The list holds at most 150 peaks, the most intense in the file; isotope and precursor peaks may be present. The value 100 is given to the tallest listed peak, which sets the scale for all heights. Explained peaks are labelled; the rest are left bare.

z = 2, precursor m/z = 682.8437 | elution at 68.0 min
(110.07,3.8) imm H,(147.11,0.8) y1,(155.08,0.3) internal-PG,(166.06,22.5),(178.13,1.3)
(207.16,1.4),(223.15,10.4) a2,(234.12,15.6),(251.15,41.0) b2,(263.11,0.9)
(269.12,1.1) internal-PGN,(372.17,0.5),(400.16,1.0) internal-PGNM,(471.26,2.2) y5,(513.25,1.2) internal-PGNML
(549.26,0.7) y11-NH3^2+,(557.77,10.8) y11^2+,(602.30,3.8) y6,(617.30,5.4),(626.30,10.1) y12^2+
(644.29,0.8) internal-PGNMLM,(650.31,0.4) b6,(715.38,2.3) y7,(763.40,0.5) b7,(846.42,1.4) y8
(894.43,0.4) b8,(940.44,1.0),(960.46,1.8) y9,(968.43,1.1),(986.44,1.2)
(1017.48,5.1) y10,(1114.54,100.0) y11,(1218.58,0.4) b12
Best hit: IHPGNMLMGN(-17.03)GLK
Confidence in the match: moderate, 70%

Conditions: The proteins had been digested by trypsin. These spectra were measured on LTQ Orbitrap Elite.